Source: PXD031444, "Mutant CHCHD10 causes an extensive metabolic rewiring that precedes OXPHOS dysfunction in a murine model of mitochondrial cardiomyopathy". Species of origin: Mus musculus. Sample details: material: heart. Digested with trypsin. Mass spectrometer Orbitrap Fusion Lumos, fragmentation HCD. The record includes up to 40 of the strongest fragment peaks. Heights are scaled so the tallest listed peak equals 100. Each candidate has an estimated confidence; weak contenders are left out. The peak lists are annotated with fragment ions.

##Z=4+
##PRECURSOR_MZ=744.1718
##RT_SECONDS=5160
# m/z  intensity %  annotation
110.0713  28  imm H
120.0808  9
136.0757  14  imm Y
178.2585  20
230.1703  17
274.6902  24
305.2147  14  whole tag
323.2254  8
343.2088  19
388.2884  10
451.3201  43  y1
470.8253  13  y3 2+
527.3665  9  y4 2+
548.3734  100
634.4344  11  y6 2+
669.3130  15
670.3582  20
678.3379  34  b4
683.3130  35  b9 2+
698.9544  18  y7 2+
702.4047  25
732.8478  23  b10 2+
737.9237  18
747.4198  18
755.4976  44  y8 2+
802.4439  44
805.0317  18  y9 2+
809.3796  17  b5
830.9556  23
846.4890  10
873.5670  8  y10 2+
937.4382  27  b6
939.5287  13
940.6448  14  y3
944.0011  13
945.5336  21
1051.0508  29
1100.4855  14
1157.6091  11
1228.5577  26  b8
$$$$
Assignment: (+304.21)-GSNDMQYQHVIETLIGK(+304.21)K(+304.21) - 99%
Modifications: a TMTpro tag on the N-terminus, a TMTpro tag on K17 and a TMTpro tag on K18; Molecular formula: C113[13C]21H220N28[15N]6O38S; Calculated mass: 2972.6575 Da; Share of listed intensity explained: 45%; Cleavages seen: 11 of 17; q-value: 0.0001; Order taken from the database: G1-D4, Y7-Q8, T13-L14, G16-K17